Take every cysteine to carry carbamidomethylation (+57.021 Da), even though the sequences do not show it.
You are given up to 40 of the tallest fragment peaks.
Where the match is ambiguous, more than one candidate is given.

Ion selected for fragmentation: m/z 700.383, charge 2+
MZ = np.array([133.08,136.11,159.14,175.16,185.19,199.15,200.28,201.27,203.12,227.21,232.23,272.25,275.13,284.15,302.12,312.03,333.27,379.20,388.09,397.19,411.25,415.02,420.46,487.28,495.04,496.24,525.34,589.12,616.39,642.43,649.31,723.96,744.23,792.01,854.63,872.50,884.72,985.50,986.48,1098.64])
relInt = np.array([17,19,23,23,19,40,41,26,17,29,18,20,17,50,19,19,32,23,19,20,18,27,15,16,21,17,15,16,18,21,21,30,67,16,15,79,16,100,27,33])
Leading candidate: STIILQTFYTGR, secure, 98%
PTMs: none | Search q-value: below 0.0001 | Measured neutral mass: 1398.751 Da | Residues whose order the peaks leave open: S1-I3, T7-Y9
Peaks accounted for: Y immonium 136.11; y1 175.16; y2 232.23; b3-18 284.15; b3 302.12; y3 333.27; b4-18 397.19; b4 415.02; y6 744.23; y7 872.50; y8 985.50; y8+i 986.48; y9 1098.64

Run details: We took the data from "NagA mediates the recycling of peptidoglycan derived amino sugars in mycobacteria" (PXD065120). organism=Mycolicibacterium smegmatis. Recorded for this sample: material: whole cells; medium: Middlebrook 7H9; time: mid-exponential phase (OD600 0.8); genotype: nagA deletion mutant. Protein cleavage by trypsin. Measured on Orbitrap Fusion. The fragment scans are low resolution (about ±0.5 m/z).